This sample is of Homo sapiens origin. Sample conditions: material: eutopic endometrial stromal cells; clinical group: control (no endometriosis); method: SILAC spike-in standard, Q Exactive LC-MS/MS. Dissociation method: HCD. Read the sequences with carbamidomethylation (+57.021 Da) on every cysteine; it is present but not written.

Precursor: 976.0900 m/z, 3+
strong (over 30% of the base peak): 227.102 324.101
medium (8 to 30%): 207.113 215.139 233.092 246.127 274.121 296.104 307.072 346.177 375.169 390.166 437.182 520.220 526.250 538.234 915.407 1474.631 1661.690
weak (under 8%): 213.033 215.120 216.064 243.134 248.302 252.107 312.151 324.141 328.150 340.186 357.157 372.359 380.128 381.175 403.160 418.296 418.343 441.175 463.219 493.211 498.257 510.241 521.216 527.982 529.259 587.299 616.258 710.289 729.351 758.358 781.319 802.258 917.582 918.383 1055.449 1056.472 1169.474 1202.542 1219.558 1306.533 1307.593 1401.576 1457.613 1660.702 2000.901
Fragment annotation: 710.29 -> y5 | 781.32 -> y6 +A | 918.38 -> y7 +H | 1055.45 -> y8 +H | 1169.47 -> y9 +N | 1306.53 -> y10 +H | 1474.63 -> y12 +PA | 1660.70 -> y14 +GE | 324.10 -> b2 +YC | 437.18 -> b3 +L | 538.23 -> b4 +T | 441.18 -> y3-H2O | 1457.61 -> y12-NH3 | 520.22 -> b4-H2O | 296.10 -> a2 | 510.24 -> a4 | 215.14 -> internal-LT | 227.10 -> internal-PE | 243.13 -> internal-EL | 246.13 -> internal-CL-CO | 252.11 -> internal-HN | 274.12 -> internal-CL | 328.15 -> internal-TPE | 340.19 -> internal-PEL | 357.16 -> internal-CLT-H2O | 375.17 -> internal-CLT | 390.17 -> internal-PEY | 526.25 -> internal-PELGE | 616.26 -> internal-PEYPE
Peptide: YCLTPEYPELGEPAHNHHAHNYYN - probable, 90%
Modifications: only the fixed ones | Molecular formula: C131H176N36O40S | Calculated monoisotopic mass: 2925.2565 Da | Error: -2.9 ppm | Matched intensity: 70% | Backbone bonds with an ion: 11 of 23 | Protein match: Calponin-1 (CNN1, P51911) | Location: 272-295 | Species: Homo sapiens